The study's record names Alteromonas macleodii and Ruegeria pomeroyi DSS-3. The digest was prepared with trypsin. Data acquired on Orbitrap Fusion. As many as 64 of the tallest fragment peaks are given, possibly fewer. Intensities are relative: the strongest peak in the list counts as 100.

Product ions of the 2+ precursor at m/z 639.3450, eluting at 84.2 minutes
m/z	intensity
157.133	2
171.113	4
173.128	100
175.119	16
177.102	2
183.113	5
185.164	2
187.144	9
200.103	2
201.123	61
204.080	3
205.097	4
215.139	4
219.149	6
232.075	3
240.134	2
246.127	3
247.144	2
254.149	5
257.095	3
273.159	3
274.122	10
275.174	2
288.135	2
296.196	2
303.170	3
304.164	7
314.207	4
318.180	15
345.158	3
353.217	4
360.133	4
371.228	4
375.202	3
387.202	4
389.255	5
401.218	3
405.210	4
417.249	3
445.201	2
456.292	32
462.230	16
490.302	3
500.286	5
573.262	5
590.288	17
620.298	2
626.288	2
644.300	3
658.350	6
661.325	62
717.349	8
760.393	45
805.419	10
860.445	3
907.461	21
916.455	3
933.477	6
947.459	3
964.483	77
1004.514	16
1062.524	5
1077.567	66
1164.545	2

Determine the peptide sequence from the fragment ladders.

For precursor m/z 639.3450 and charge 2+: neutral mass 1276.675 Da.

The y ions, taken from the C-terminus, build up from water plus a proton (19.018):
y1 175.119: +156.101 = R
y2 304.164: +129.045 = E
y3 405.210: +101.046 = T
y4 462.230: +57.020 = G
y5 590.288: +128.058 = Q
y6 661.325: +71.037 = A
y7 760.393: +99.068 = V
y8 907.461: +147.068 = F
y9 964.483: +57.022 = G
y10 1077.567: +113.084 = L/I
Final y -> MH+: 200.12 = perhaps L/I + S, or T + V (order unknown)

Beginning at a proton (1.007), read the b ions from the N-terminus:
b2 201.123: +200.116 = perhaps L/I + S, or T + V (order unknown)
b3 314.207: +113.084 = L/I
b4 371.228: +57.021 = G

The steps fix {200.116}LGFVAQGTER, where a mass stands for residues that they leave open. L is written for L/I.

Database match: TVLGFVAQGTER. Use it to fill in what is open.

200.116 = TV (calculated 200.116)
The peptide's calculated mass is 1276.678 Da.

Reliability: near certain
Explained peaks:
int. LG	171.113
a2	173.128
y1	175.119
int. GF-CO	177.102
b2-H2O	183.113
int. AQ	200.103
b2	201.123
int. GF	205.097
int. FV-CO	219.149
int. FV	247.144
b3-H2O	296.196
y2	304.164
b3	314.207
int. LGF	318.180
b4-H2O	353.217
b4	371.228
int. GFVA	375.202
y3-H2O	387.202
y3	405.210
int. VLGF	417.249
y4-NH3	445.201
y4	462.230
b5-H2O	500.286
y5-NH3	573.262
y5	590.288
y6-NH3	644.300
y6	661.325
y7	760.393
y8	907.461
y9-NH3	947.459
y9	964.483
y10	1077.567